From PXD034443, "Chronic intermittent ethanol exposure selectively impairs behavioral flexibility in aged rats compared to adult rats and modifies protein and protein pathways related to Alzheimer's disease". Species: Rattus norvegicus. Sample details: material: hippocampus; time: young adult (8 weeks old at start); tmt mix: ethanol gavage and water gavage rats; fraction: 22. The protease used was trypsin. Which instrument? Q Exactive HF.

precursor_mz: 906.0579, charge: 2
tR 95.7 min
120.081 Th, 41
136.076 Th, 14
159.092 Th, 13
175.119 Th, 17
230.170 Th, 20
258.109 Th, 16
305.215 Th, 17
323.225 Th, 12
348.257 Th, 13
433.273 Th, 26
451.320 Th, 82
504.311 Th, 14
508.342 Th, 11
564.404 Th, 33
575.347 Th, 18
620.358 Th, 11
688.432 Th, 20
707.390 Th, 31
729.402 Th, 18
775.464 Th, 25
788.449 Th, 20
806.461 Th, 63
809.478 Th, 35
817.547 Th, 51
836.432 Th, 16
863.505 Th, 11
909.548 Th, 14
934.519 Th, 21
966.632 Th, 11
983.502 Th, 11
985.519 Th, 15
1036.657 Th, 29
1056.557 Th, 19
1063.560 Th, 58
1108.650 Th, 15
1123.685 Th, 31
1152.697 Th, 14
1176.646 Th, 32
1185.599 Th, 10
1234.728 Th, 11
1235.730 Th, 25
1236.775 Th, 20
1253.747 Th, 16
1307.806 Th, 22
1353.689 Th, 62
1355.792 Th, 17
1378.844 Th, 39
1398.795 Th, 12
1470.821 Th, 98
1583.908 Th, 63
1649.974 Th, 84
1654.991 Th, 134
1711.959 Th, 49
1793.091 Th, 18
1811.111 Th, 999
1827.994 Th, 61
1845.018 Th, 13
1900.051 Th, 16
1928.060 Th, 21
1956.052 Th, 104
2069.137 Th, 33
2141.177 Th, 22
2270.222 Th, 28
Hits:
#1 [TMTpro]-QAALSPALLSGLLPR: 90%
Precursor mass error: +0.6 ppm | Cleavages seen: 6 of 14 | Measured neutral mass: 1810.101 Da | Order not fixed by the main ion series: P6-P14
Ion assignments: y(1) = 175.119; y(10) = 1036.657; y(11) = 1123.685; y(12) = 1236.775; y(13) = 1307.806; y(14) = 1378.844; b(1) = 433.273; b(2) = 504.311; b(3) = 575.347; b(4) = 688.432; b(5) = 775.464; b(9)-NH3 = 1152.697; precursor = 1811.111; intact tag = 305.215